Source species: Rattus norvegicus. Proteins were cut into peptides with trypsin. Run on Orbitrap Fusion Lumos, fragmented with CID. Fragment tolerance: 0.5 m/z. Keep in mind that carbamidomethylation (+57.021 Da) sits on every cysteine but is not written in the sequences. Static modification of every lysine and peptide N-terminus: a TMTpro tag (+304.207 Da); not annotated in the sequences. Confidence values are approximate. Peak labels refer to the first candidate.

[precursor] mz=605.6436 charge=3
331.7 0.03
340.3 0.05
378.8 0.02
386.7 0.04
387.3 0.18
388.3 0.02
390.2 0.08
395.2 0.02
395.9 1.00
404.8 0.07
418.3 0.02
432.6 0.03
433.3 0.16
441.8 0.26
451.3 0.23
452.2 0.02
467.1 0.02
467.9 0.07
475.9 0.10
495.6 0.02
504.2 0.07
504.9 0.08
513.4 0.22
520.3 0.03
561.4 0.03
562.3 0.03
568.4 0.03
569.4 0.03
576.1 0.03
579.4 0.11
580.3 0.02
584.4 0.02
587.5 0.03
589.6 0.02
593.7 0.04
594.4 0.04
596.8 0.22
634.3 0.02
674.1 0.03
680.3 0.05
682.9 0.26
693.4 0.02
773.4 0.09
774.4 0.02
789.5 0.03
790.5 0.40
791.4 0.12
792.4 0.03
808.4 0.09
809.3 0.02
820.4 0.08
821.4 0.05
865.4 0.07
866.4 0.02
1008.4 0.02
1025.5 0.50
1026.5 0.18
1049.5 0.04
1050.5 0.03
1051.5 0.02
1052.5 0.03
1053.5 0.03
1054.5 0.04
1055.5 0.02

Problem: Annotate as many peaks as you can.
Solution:
m/z 451.3: y1
m/z 579.4: y2
m/z 693.4: y3
m/z 790.5: y4
m/z 475.9: y5++
m/z 568.4: y7++
m/z 520.3: b3
m/z 680.3: b4
m/z 808.4: b5
m/z 865.4: b6
m/z 1025.5: b7
m/z 513.4: b7++
m/z 561.4: y2-H2O
m/z 773.4: y4-NH3
m/z 395.9: b5-H2O++ or y4++
m/z 682.9: b10++ or y9-H2O++
m/z 452.2: y1 13C
m/z 580.3: y2 13C
m/z 774.4: y4-NH3 13C
m/z 791.4: y4 13C
m/z 809.3: b5 13C
m/z 866.4: b6 13C
m/z 1026.5: b7 13C

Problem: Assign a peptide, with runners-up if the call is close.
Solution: GASCQGCPNQK
Est. probability: 99%

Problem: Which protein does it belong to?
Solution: Cytosolic Fe-S cluster assembly factor NUBP1 (Nubp1, Q5I0L4), residues 19 to 29.

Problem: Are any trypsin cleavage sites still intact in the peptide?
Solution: Count: 0.

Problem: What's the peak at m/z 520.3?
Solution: The peak at m/z 520.3 belongs to b3, i.e. the first 3 residues (GAS), charge 1+.